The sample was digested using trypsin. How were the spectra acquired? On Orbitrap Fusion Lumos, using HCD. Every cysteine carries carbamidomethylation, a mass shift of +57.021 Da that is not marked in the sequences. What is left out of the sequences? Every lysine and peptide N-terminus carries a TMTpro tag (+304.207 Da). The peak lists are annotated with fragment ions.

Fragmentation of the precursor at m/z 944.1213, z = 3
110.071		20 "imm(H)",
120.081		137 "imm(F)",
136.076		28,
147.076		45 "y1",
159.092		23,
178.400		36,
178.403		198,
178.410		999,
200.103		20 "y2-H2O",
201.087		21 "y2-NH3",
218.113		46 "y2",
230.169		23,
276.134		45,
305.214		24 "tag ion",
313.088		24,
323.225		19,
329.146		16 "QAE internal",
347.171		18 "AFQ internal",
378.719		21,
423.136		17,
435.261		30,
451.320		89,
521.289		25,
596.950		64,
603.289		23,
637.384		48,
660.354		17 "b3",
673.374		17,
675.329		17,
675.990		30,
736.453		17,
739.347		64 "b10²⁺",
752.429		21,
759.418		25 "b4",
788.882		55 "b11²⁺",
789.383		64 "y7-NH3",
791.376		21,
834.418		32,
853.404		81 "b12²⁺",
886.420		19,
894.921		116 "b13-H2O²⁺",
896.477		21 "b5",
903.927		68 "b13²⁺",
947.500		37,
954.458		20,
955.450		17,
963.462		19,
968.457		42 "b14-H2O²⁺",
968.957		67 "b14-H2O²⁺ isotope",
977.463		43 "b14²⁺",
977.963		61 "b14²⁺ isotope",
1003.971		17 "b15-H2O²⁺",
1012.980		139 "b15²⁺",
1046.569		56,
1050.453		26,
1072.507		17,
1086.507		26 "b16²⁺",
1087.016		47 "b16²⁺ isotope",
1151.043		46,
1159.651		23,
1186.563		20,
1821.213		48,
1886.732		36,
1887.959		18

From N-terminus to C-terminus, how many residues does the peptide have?
Length: 22 residues.

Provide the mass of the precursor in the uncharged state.
2829.342 Da = 3 × (m/z − 1.00728).

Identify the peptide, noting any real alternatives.
PEEVHHGEEEVETFAFQAEIAQ
Estimated confidence: firm
Competing matches: none

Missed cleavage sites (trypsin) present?
Zero missed sites.

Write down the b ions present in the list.
b3, b4, b5, b10, b11, b12, b13, b14, b15 and b16.